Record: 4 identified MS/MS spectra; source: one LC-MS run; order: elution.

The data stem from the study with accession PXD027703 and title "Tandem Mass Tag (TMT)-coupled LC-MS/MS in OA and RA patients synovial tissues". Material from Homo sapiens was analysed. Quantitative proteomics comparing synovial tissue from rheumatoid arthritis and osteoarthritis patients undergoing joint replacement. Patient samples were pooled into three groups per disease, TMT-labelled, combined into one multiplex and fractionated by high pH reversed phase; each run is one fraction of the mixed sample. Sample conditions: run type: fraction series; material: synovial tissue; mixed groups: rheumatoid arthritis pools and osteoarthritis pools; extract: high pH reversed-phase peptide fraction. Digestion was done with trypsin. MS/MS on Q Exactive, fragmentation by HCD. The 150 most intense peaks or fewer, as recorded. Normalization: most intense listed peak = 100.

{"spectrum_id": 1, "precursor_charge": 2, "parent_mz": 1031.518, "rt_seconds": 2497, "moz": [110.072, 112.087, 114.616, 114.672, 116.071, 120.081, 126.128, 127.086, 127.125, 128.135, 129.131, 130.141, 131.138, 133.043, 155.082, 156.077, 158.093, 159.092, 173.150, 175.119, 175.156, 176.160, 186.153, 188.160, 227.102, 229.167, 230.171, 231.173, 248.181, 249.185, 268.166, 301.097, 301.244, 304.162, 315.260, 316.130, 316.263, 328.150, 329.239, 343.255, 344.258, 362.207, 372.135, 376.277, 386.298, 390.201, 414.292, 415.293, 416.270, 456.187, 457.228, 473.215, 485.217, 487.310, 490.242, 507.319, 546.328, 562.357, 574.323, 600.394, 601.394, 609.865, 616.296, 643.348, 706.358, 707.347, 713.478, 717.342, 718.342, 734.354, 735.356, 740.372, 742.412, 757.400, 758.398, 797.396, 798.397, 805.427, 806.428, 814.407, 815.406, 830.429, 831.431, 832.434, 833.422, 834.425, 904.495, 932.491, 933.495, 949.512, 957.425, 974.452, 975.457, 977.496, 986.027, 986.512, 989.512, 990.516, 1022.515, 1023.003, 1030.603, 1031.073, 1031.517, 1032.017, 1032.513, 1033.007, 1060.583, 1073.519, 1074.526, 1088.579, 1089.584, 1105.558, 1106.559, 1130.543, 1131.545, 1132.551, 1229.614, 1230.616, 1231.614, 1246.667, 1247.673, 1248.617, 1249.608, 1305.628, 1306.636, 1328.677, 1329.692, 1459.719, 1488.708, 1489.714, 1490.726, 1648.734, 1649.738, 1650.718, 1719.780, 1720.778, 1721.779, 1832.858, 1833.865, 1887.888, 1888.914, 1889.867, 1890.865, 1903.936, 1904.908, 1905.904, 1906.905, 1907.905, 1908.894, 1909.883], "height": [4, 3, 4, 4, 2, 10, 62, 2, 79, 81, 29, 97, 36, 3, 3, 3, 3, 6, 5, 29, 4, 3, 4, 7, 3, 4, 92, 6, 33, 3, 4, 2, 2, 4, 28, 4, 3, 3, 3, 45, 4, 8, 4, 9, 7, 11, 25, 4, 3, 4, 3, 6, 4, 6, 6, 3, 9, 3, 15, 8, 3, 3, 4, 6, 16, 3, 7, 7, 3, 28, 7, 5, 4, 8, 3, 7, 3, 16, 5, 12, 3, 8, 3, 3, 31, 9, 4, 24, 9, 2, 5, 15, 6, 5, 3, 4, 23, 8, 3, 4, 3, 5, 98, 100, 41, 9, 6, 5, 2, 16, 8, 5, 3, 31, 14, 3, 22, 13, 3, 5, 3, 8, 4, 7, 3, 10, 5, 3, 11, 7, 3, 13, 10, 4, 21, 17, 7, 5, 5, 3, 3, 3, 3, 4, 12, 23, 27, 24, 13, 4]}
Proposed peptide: (+229.16)-LAC(+57.02)C(+57.02)VVGVC(+57.02)GPGLWER
Match probability: 99%
PTMs: a TMT 6/10/11-plex tag on the N-terminus, carbamidomethylation on C3, carbamidomethylation on C4 and carbamidomethylation on C9; Chemical formula: C86[13C]4H145N24[15N]O24S3; Monoisotopic mass: 2061.0161 Da; Intensity explained: 78%; Stretches of unproven order: P11-G12
Peak labels:
* 112.09 = imm. R-17
* 126.13 = tag reporter
* 127.09 = internal-GP-28
* 127.13 = tag reporter
* 128.14 = tag reporter
* 129.13 = tag reporter
* 130.14 = tag reporter
* 131.14 = tag reporter
* 133.04 = imm. C(cam)
* 155.08 = internal-GP
* 158.09 = y1-17
* 159.09 = imm. W
* 175.12 = y1
* 230.17 = tag ion
* 231.17 = tag ion 13C
* 268.17 = internal-PGL
* 304.16 = y2
* 315.26 = a1
* 316.13 = internal-WE
* 316.26 = a1 13C
* 343.26 = b1
* 344.26 = b1 13C
* 372.14 = internal-C(+57.02)GPG
* 386.30 = a2
* 414.29 = b2
* 415.29 = b2 13C
* 473.22 = y3-17
* 490.24 = y3
* 546.33 = a3
* 574.32 = b3
* 706.36 = a4
* 734.35 = b4
* 735.36 = b4 13C
* 740.37 = y6-17
* 757.40 = y6
* 758.40 = y6 13C
* 797.40 = y7-17
* 798.40 = y7-17 13C
* 805.43 = a5
* 806.43 = a5 13C
* 833.42 = b5
* 834.43 = b5 13C
* 904.50 = a6
* 932.49 = b6
* 933.50 = b6 13C
* 957.43 = y8-17
* 974.45 = y8
* 975.46 = y8 13C
* 989.51 = b7
* 990.52 = b7 13C
* 1022.52 = precursor-18(2+)
* 1023.00 = precursor-17(2+)
* 1031.52 = precursor(2+)
* 1032.02 = precursor(2+) 13C
* 1032.51 = precursor(2+) 13C2
* 1033.01 = precursor(2+) 13C3
* 1060.58 = a8
* 1073.52 = y9
* 1074.53 = y9 13C
* 1088.58 = b8
* 1089.58 = b8 13C
* 1130.54 = y10
* 1131.55 = y10 13C
* 1132.55 = y10 13C2
* 1229.61 = y11
* 1230.62 = y11 13C
* 1231.61 = y11 13C2
* 1248.62 = b9
* 1305.63 = b10
* 1306.64 = b10 13C
* 1328.68 = y12
* 1459.72 = b12
* 1488.71 = y13
* 1489.71 = y13 13C
* 1490.73 = y13 13C2
* 1648.73 = y14
* 1649.74 = y14 13C
* 1719.78 = y15
* 1720.78 = y15 13C
* 1721.78 = y15 13C2

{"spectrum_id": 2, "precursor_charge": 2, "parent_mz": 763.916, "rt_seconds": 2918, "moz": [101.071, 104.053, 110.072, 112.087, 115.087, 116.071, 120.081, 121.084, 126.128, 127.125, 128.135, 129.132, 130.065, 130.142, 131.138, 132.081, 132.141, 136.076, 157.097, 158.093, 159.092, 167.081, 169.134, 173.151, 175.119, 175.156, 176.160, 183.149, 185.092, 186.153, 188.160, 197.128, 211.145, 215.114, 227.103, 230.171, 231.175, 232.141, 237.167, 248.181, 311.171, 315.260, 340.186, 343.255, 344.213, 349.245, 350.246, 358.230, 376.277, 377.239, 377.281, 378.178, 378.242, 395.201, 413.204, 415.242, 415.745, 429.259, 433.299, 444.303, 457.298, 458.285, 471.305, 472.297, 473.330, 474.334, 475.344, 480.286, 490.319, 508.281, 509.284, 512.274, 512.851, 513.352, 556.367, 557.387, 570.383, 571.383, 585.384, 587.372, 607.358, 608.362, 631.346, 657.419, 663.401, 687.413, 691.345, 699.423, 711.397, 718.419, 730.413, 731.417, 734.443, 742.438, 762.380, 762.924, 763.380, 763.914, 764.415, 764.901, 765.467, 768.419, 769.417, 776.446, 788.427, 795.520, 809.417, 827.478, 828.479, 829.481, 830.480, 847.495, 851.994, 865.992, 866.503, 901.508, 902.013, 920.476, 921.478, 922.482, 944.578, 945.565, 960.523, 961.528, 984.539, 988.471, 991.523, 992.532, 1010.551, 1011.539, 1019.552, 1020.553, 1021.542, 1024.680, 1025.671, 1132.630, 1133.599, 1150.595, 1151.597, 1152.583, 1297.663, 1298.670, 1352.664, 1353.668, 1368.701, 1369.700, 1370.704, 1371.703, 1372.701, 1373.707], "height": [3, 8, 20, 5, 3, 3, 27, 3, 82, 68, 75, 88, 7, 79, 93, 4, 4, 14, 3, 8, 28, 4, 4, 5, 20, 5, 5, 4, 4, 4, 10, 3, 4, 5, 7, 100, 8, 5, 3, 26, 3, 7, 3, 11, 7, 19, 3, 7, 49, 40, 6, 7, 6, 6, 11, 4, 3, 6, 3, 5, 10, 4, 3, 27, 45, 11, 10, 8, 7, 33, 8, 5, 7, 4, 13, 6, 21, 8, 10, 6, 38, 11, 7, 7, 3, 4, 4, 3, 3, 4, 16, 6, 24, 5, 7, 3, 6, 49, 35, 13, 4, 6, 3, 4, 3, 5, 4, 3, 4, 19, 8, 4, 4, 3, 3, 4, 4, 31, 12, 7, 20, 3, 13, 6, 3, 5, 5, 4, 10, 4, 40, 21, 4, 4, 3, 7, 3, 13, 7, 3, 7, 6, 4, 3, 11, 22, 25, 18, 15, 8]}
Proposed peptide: (+229.16)-FMPLSDVLYGR
Match probability: 99%
PTMs: a TMT 6/10/11-plex tag on the N-terminus; Chemical formula: C68[13C]4H112N15[15N]O18S; Monoisotopic mass: 1525.8166 Da; Intensity explained: 56%; Stretches of unproven order: P3-L4, S5-D6
Peak labels:
* 104.05 = imm. M
* 112.09 = imm. R-17
* 120.08 = imm. F
* 121.08 = imm. F 13C
* 126.13 = tag reporter
* 127.13 = tag reporter
* 128.14 = tag reporter
* 129.13 = tag reporter
* 130.14 = tag reporter
* 131.14 = tag reporter
* 132.14 = tag reporter 13C
* 136.08 = imm. Y
* 158.09 = y1-17
* 175.12 = y1
* 215.11 = y2-17
* 230.17 = tag ion
* 231.18 = tag ion 13C
* 232.14 = y2
* 349.25 = a1
* 350.25 = a1 13C
* 377.24 = b1
* 378.18 = y3-17
* 378.24 = b1 13C
* 395.20 = y3
* 413.20 = internal-PLSD
* 480.29 = a2
* 508.28 = b2
* 509.28 = b2 13C
* 512.27 = internal-PLSDV
* 607.36 = y5
* 608.36 = y5 13C
* 718.42 = b4
* 763.91 = precursor(2+)
* 764.42 = precursor(2+) 13C
* 809.42 = y7
* 920.48 = b6
* 921.48 = b6 13C
* 922.48 = b6 13C2
* 1019.55 = b7
* 1020.55 = b7 13C
* 1132.63 = b8
* 1150.60 = y10
* 1151.60 = y10 13C

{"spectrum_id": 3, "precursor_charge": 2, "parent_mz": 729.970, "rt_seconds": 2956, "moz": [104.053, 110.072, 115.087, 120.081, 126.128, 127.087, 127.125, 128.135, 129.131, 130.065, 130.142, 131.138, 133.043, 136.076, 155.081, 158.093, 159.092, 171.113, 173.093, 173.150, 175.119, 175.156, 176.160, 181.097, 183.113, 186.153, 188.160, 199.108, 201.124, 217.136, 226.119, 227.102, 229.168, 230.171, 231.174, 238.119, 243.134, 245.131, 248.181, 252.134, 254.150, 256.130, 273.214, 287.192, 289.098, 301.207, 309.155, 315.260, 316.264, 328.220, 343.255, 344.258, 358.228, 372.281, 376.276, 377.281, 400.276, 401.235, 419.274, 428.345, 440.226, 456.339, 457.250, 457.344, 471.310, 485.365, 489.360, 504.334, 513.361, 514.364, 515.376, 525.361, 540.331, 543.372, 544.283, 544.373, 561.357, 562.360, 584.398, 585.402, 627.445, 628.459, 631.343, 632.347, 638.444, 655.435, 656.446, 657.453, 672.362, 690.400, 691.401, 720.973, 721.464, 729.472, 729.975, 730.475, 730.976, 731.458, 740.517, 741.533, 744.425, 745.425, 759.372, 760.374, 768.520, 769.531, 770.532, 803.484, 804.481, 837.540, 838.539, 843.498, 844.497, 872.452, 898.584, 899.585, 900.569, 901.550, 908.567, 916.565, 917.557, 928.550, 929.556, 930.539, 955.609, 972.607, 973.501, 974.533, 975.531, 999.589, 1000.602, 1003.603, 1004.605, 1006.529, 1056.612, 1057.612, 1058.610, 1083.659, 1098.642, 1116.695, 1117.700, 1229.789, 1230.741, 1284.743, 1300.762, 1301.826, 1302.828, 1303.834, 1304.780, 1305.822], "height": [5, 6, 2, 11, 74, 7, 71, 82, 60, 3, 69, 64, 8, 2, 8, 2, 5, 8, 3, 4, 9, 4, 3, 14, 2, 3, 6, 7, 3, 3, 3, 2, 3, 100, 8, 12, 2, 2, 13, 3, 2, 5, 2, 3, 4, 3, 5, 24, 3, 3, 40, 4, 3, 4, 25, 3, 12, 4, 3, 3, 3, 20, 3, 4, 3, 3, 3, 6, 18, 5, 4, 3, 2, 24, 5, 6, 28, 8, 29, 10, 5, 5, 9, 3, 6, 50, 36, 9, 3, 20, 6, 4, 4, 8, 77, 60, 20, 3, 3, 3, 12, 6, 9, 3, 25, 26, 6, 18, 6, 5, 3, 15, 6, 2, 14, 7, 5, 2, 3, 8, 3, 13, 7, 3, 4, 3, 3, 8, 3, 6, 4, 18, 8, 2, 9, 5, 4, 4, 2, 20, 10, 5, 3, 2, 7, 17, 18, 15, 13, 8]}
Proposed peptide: (+229.16)-ILSLLEGQK(+229.16)
Match probability: 99%
PTMs: a TMT 6/10/11-plex tag on the N-terminus and a TMT 6/10/11-plex tag on K9; Chemical formula: C61[13C]8H121N13[15N]2O18; Monoisotopic mass: 1457.9223 Da; Intensity explained: 60%; Stretches of unproven order: none
Peak labels:
* 126.13 = tag reporter
* 127.13 = tag reporter
* 128.14 = tag reporter
* 129.13 = tag reporter
* 130.14 = tag reporter
* 131.14 = tag reporter
* 230.17 = tag ion
* 231.17 = tag ion 13C
* 315.26 = a1
* 316.26 = a1 13C
* 343.26 = b1
* 344.26 = b1 13C
* 376.28 = y1
* 377.28 = y1 13C
* 428.35 = a2
* 456.34 = b2
* 457.34 = b2 13C
* 504.33 = y2
* 515.38 = a3
* 525.36 = b3-18
* 543.37 = b3
* 544.37 = b3 13C
* 561.36 = y3
* 562.36 = y3 13C
* 638.44 = b4-18
* 690.40 = y4
* 691.40 = y4 13C
* 720.97 = precursor-18(2+)
* 721.46 = precursor-17(2+)
* 729.98 = precursor(2+)
* 730.48 = precursor(2+) 13C
* 730.98 = precursor(2+) 13C2
* 769.53 = b5
* 770.53 = b5 13C
* 803.48 = y5
* 804.48 = y5 13C
* 898.58 = b6
* 899.59 = b6 13C
* 916.57 = y6
* 955.61 = b7
* 1003.60 = y7
* 1004.61 = y7 13C
* 1083.66 = b8
* 1116.70 = y8
* 1117.70 = y8 13C

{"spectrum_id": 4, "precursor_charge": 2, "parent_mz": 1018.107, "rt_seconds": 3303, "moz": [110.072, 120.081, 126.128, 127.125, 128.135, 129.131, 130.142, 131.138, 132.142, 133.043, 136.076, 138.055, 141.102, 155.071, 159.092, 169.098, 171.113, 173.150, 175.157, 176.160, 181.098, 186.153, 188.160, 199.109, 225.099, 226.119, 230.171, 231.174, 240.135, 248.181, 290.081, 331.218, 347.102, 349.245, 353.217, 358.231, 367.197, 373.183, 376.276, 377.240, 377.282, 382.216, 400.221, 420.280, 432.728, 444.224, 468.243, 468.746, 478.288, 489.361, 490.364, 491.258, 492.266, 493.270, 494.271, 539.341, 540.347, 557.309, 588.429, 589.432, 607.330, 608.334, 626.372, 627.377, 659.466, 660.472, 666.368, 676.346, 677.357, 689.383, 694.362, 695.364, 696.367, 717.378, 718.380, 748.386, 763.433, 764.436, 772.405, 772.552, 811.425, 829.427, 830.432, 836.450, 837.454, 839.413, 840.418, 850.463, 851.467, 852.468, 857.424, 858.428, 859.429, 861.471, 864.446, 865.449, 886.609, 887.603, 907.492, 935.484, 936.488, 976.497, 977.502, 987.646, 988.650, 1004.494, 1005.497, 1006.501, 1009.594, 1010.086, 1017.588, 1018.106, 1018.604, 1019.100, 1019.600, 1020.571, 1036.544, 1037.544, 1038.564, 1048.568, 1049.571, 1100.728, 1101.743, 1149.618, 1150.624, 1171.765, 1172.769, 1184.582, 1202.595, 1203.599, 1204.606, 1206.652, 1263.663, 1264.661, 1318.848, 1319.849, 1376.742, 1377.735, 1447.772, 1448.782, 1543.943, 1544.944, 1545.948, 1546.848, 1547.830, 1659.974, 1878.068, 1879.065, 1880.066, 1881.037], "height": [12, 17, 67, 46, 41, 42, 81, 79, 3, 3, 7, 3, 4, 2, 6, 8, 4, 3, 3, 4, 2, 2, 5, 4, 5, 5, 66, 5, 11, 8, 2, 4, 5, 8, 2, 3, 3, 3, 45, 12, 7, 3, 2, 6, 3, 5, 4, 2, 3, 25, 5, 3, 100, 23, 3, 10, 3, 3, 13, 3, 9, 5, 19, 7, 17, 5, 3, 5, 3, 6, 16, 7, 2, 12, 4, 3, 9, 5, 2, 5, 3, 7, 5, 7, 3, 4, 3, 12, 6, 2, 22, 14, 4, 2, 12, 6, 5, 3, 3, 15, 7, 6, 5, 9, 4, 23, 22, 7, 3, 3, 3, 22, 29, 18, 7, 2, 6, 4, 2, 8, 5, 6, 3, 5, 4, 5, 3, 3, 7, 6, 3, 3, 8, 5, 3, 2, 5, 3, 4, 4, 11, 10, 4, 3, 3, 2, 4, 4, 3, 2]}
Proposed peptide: (+229.16)-FDPQFALTNIAVLK(+229.16)
Match probability: 99%
PTMs: a TMT 6/10/11-plex tag on the N-terminus and a TMT 6/10/11-plex tag on K14; Chemical formula: C91[13C]8H157N19[15N]2O24; Monoisotopic mass: 2034.1919 Da; Intensity explained: 68%; Stretches of unproven order: P3-Q4
Peak labels:
* 120.08 = imm. F
* 126.13 = tag reporter
* 127.13 = tag reporter
* 128.14 = tag reporter
* 129.13 = tag reporter
* 130.14 = tag reporter
* 131.14 = tag reporter
* 132.14 = tag reporter 13C
* 171.11 = internal-AV
* 226.12 = internal-PQ
* 230.17 = tag ion
* 231.17 = tag ion 13C
* 349.25 = a1
* 376.28 = y1
* 377.24 = b1
* 377.28 = y1 13C
* 400.22 = internal-ALTN
* 444.22 = internal-PQFA
* 489.36 = y2
* 490.36 = y2 13C
* 492.27 = b2
* 493.27 = b2 13C
* 494.27 = b2 13C2
* 557.31 = internal-PQFAL
* 588.43 = y3
* 589.43 = y3 13C
* 659.47 = y4
* 660.47 = y4 13C
* 689.38 = a4
* 717.38 = b4
* 718.38 = b4 13C
* 772.55 = y5
* 836.45 = a5
* 837.45 = a5 13C
* 864.45 = b5
* 865.45 = b5 13C
* 907.49 = a6
* 935.48 = b6
* 936.49 = b6 13C
* 987.65 = y7
* 988.65 = y7 13C
* 1009.59 = precursor-17(2+)
* 1010.09 = precursor-17(2+) 13C
* 1018.11 = precursor(2+)
* 1018.60 = precursor(2+) 13C
* 1019.10 = precursor(2+) 13C2
* 1019.60 = precursor(2+) 13C3
* 1020.57 = a7
* 1048.57 = b7
* 1049.57 = b7 13C
* 1100.73 = y8
* 1149.62 = b8
* 1150.62 = b8 13C
* 1171.77 = y9
* 1172.77 = y9 13C
* 1263.66 = b9
* 1264.66 = b9 13C
* 1376.74 = b10
* 1377.74 = b10 13C
* 1447.77 = b11
* 1448.78 = b11 13C
* 1543.94 = y12
* 1544.94 = y12 13C
* 1545.95 = y12 13C2
* 1546.85 = b12